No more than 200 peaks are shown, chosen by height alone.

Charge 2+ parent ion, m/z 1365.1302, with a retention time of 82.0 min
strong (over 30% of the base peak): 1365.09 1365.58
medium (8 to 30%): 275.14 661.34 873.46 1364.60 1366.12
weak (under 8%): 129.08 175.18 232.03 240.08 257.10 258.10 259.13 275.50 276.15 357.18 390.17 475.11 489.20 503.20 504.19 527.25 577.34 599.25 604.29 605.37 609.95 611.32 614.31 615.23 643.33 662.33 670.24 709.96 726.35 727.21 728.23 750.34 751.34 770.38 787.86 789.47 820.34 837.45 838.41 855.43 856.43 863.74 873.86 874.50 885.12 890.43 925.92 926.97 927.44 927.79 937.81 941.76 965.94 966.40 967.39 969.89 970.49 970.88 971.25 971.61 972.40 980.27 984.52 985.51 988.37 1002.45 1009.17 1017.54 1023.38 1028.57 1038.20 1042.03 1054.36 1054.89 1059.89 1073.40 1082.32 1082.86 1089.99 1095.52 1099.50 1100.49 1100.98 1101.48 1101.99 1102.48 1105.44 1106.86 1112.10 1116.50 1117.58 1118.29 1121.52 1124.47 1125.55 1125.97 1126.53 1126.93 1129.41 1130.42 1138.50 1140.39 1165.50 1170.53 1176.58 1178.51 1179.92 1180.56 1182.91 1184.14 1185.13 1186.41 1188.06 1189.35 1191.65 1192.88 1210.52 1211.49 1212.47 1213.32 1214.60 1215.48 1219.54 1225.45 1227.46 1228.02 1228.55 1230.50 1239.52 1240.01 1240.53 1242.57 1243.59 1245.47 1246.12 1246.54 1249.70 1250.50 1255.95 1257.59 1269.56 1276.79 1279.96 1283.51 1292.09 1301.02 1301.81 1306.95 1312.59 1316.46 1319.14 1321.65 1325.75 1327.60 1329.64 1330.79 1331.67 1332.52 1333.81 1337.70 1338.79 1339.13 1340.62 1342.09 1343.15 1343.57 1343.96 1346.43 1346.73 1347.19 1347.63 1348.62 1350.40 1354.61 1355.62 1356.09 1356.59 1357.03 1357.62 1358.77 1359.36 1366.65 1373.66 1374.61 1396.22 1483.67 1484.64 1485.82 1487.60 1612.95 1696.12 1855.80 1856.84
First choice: SYIDRDSEYLLQENEPDGTLDQK as its M+1 isotope - 75%; else SYIDRDSEYLLQEN[Deamidated]EPDGTLDQK - 15%
Source protein: ATP-dependent DNA/RNA helicase DHX36 (DHX36, Q9H2U1) | Residues: 161-183 | Precursor neutral mass: 2728.246 Da (M+1 peak)
Assignments (first sequence):
y2 275.14
y3 390.17
y4 503.20
y5 604.29
y6 661.34
y8 873.46
y9 1002.45
y10 1116.50
y11 1245.47
y12 1373.66
y19++ 1125.97
b6 750.34
b7 837.45
b8 966.40
b9 1129.41
b10 1242.57
b12 1483.67
b15 1855.80
y1-H2O 129.08
y2-H2O 257.10
y2-NH3 258.10
y6-H2O 643.33
y8-H2O 855.43
y8-NH3 856.43
y10-NH3 1099.50
y11-NH3 1228.55
b7-NH3 820.34
b10-NH3 1225.45
b11-H2O 1337.70
a10 1214.60
precursor-H2O++ 1356.09
y4 isotope 504.19
y6 isotope 662.33
b6 isotope 751.34
b8 isotope 967.39
y10 isotope 1117.58
b10 isotope 1243.59
y12 isotope 1374.61
b12 isotope 1484.64
b15 isotope 1856.84

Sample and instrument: Sample species: Homo sapiens. Digestion enzyme: trypsin. Fragmentation: HCD; instrument: Orbitrap Fusion Lumos. MS2 resolution: low (0.5 m/z tolerance).